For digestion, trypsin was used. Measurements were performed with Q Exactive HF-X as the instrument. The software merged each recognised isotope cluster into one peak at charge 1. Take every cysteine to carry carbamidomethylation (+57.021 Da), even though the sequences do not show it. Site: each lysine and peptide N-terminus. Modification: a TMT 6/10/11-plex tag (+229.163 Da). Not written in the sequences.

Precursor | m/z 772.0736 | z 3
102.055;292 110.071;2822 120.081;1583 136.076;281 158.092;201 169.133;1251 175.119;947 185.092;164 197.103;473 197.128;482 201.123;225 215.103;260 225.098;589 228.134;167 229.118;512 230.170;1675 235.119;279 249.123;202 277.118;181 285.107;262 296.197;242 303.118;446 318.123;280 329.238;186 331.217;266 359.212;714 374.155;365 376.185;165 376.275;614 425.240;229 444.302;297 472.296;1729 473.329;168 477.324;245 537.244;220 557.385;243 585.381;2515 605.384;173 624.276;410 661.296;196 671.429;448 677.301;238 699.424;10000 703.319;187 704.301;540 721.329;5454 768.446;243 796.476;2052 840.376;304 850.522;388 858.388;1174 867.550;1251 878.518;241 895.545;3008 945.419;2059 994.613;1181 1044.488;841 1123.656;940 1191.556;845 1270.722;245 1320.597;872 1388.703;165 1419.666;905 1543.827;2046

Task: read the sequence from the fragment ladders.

Taking the precursor at m/z 772.0736 with its charge of 3+, we get a neutral mass of 2313.199 Da.

y ladder (C-terminus first), start = water + proton (19.018):
y1 175.119: +156.101 = R
y? 537.244: +362.125 = a gap (residues unknown)
y? 624.276: +87.032 = S
y? 721.329: +97.053 = P
y? 858.388: +137.059 = H
y? 945.419: +87.031 = S
y? 1044.488: +99.069 = V
y? 1191.556: +147.068 = F
y? 1320.597: +129.041 = E
y? 1419.666: +99.069 = V
Last y ion to MH+: 894.54 = a gap (residues unknown)

b series | from N-terminus | start H+ (1.007):
b1 359.212: +358.205 = E with the terminal +229.16
b2 472.296: +113.084 = L/I
b3 585.381: +113.085 = L/I
b4 699.424: +114.043 = N
b5 796.476: +97.052 = P
b6 895.545: +99.069 = V
b7 994.613: +99.068 = V
b8 1123.656: +129.043 = E
b9 1270.722: +147.066 = F

These steps get as far as ELLNPVVEFVSHPS[362.125]R, leaving the gaps open. Each L may be isoleucine.

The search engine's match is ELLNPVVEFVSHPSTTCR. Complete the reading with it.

362.125: TTC[Carbamidomethyl], 362.126 by calculation
The peptide's calculated mass is 2313.199 Da.

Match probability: 0.99
Fragment assignments: 102.055 is E immonium, 110.071 is H immonium, 120.081 is F immonium, 158.092 is y1-NH3, 169.133 is int PV-CO, 175.119 is y1, 185.092 is int PS, 197.103 is int SH-CO, 197.128 is int PV, 201.123 is int VE-CO, 225.098 is int SH, 228.134 is int LN, 229.118 is int VE, 230.170 is tag ion, 235.119 is int HP, 249.123 is int EF-CO, 277.118 is int EF, 296.197 is int PVV, 318.123 is y2-NH3, 331.217 is a1, 359.212 is b1, 376.185 is int VEF, 425.240 is int PVVE, 444.302 is a2, 472.296 is b2, 537.244 is y4, 557.385 is a3, 585.381 is b3, 624.276 is y5, 671.429 is a4, 699.424 is b4, 703.319 is y6-H2O, 704.301 is y6-NH3, 721.329 is y6, 796.476 is b5, 840.376 is y7-H2O, 858.388 is y7, 867.550 is a6, 878.518 is b6-NH3, 895.545 is b6, 945.419 is y8, 994.613 is b7, 1044.488 is y9, 1123.656 is b8, 1191.556 is y10, 1270.722 is b9, 1320.597 is y11, 1419.666 is y12